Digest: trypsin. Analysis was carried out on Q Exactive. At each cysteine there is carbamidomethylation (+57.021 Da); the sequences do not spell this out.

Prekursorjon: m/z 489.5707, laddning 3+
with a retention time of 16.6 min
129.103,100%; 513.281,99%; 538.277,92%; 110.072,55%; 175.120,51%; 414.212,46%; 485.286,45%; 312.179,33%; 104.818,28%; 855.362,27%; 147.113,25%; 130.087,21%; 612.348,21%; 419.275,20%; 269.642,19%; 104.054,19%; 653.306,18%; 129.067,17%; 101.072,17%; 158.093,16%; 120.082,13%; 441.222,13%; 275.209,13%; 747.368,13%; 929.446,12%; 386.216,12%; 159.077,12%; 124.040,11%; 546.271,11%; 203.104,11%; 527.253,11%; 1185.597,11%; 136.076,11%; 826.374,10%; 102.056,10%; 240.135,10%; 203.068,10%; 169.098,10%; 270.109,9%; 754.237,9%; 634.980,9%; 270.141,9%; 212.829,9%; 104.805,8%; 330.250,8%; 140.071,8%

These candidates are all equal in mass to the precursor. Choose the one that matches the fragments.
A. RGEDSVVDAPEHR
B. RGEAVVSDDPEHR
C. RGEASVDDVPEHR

RGEAVVSDDPEHR, choice B.

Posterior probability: 0.99
Peaks accounted for: b5 513.281 | y4 538.277 | H immonium 110.072 | y1 175.120 | b4 414.212 | a5 485.286 | y2 312.179 | y7 855.362 | b6 612.348 | y4 2+ 269.642 | y5 653.306 | y1-NH3 158.093 | y3 441.222 | b9 929.446 | a4 386.216 | y9 2+ 527.253 | E immonium 102.056 | SD internal 203.068